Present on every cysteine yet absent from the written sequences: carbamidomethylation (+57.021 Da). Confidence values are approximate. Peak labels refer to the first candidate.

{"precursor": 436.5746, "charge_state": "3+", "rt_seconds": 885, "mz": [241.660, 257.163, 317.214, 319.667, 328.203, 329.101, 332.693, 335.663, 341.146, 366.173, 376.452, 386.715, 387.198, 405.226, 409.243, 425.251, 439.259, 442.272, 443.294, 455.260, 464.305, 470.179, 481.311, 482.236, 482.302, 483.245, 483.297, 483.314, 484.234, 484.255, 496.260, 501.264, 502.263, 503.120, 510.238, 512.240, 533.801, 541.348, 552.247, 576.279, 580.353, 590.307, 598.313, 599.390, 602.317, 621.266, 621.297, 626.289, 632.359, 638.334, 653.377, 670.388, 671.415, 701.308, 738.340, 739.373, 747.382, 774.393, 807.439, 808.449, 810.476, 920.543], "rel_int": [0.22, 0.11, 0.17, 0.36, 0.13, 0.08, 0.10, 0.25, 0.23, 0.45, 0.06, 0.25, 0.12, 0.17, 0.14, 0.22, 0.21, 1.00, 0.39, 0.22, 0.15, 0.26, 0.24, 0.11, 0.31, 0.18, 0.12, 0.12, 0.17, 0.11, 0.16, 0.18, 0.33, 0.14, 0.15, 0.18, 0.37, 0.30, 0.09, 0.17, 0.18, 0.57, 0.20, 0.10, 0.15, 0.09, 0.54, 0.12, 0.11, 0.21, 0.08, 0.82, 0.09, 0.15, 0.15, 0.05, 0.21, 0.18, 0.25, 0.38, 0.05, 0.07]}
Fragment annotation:
| m/z | ion |
|---|---|
| 442.272 | y4 |
| 541.348 | y5 |
| 670.388 | y6 |
| 807.439 | y7 |
| 920.543 | y8 |
| 590.307 | y11 2+ |
| 501.264 | b5 |
| 638.334 | b6 |
| 319.667 | b6 2+ |
| 257.163 | y2-NH3 |
| 328.203 | y3-NH3 |
| 425.251 | y4-NH3 |
| 484.234 | b5-NH3 |
| 621.297 | b6-NH3 |
Peptide candidates: {"KDGSLHEVPAVR": "99%"}
Modifications: none; Formula: C56H94N18O18; Theoretical neutral mass: 1306.6993 Da; Mass error: +2.0 ppm; Share of listed intensity explained: 37%; Backbone bonds with an ion: 6 of 11; Taxon: Brucella abortus; Precursor neutral mass: 1306.702 Da; Stretches of unproven order: D2-S4, P9-R12

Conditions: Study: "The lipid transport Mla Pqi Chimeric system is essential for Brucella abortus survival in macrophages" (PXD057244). Sample organism: Brucella abortus. Experimental condition: material: cell lysate; extract: Strep-tag affinity pull-down of MpcA (MagStrep XT beads). Protease used: trypsin. Note that the instrument was timsTOF Pro.